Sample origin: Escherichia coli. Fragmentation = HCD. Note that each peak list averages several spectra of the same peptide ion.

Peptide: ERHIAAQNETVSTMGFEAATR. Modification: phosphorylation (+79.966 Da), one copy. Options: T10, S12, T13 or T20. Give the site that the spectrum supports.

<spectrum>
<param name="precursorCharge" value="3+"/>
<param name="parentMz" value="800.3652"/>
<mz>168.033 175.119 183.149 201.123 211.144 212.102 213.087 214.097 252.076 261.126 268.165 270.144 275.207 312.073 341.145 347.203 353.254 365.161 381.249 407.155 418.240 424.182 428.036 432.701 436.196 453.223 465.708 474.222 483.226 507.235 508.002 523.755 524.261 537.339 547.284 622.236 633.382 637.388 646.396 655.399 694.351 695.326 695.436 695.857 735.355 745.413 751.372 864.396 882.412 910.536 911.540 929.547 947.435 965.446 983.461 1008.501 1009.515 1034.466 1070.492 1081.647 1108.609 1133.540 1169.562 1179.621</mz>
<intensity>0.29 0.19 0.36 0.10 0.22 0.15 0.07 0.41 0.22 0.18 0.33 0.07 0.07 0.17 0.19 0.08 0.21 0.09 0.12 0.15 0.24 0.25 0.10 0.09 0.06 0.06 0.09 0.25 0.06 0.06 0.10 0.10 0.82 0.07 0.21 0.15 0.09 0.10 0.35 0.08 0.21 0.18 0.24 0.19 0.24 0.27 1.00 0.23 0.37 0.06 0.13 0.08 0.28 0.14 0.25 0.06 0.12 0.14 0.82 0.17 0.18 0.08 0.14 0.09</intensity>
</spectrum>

Agreement with y10 at 1070.492 and y11 at 1169.562 is found for T10 but not for S12. Localization to T10 is in line with y9 at 983.461, y10 at 1070.492 and y11 at 1169.562; localization to T13 is not. When tested against y7 at 751.372, y8 at 882.412 and y10 at 1070.492, the placement at T10 holds and the placement at T20 does not. ERHIAAQNET(ph)VSTMGFEAATR, modified at T10.

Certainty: probable
Peak labels:
y1 175.119
y3 347.203
y4 418.240
y8-H2O++ 432.701
y9-H2O++ 483.226
y5 547.284
y6 694.351
y7 751.372
y8-H2O 864.396
y8 882.412
y9-H2O 965.446
y9 983.461
y10 1070.492
y11 1169.562